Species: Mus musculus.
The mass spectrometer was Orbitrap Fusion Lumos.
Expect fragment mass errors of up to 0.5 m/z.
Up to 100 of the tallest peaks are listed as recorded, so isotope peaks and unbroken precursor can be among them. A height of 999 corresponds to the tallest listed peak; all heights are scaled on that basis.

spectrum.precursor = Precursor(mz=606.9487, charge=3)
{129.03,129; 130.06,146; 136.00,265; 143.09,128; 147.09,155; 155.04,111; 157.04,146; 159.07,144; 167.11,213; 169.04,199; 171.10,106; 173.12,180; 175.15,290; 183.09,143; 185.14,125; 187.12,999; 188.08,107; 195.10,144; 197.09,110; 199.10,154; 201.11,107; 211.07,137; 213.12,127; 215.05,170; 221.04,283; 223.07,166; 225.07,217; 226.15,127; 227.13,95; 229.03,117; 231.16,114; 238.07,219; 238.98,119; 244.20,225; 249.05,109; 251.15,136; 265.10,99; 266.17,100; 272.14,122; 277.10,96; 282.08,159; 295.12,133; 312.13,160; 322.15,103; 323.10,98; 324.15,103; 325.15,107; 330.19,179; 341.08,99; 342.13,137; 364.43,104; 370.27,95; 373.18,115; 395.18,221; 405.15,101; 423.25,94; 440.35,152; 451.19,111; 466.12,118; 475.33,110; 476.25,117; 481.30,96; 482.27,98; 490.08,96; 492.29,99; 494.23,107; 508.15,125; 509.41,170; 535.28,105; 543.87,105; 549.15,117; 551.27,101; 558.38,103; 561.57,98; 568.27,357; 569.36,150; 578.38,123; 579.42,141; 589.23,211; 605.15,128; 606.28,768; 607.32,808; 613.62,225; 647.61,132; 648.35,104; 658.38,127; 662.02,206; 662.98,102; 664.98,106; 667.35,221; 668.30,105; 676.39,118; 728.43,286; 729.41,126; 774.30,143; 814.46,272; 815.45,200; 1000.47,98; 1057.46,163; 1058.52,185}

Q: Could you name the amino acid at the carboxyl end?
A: R, that is, arginine.

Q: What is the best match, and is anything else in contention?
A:
- TLDPS[+79.9663]PAGWFVQQHR, 0.99

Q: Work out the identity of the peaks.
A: a2 at 187.12; y4 at 568.27; y1 at 175.15; y6 at 814.46; y10++ at 613.62; y5 at 667.35; b3 at 330.19; b2 at 215.05; y8 at 1057.46; y2 or b3-H2O at 312.13; y4 13C at 569.36; imm. W at 159.07; y2-NH3 at 295.12; b2-H2O at 197.09; y5 13C at 668.30; y4-NH3 at 551.27; y7 at 1000.47; y3-NH3 at 423.25

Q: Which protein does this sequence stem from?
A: Serine/threonine-protein kinase 11-interacting protein (Stk11ip, Q3TAA7), residues 401 to 415.

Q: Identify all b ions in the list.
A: b2 and b3.